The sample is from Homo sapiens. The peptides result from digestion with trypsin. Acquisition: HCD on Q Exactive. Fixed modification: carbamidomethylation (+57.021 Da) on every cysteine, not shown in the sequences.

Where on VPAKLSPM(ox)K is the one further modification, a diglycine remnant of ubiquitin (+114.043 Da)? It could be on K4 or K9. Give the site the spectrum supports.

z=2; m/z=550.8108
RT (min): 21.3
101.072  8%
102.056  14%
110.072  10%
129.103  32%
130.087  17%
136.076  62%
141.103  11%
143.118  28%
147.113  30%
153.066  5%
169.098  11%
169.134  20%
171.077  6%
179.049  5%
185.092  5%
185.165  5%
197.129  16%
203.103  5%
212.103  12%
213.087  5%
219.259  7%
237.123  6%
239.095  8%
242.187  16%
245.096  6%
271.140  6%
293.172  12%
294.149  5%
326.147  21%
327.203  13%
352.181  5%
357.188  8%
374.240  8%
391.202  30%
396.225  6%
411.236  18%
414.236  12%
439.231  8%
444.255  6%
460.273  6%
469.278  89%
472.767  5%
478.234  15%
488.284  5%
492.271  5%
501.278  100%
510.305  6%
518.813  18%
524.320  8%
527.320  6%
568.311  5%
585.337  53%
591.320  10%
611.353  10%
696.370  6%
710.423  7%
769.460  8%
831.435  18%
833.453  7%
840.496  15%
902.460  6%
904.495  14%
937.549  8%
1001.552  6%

Agreement with y1 at 147.113, y3 at 391.202 and y4 at 478.234 is found for K4 but not for K9. Result: site K4, VPAK(gg)LSPM(ox)K.

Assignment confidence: high
Matched peaks: 501.278 -> y8^2 | 469.278 -> y8-CH4SO^2 | 129.103 -> y1-H2O | 391.202 -> y3 | 147.113 -> y1 | 169.134 -> a2 | 411.236 -> int. PAK(gg) | 518.813 -> p-CH4SO^2 | 130.087 -> y1-NH3 | 197.129 -> b2 | 478.234 -> y4 | 840.496 -> y7-CH4SO | 904.495 -> y7 | 327.203 -> y3-CH4SO | 414.236 -> y4-CH4SO | 611.353 -> int. PAK(gg)LS | 591.320 -> y5 | 769.460 -> y6-CH4SO | 937.549 -> y8-CH4SO | 524.320 -> int. PAK(gg)L | 710.423 -> b6 | 833.453 -> y6 | 510.305 -> b4 | 1001.552 -> y8 | 527.320 -> y5-CH4SO | 294.149 -> y2 | 492.271 -> y8-H2O^2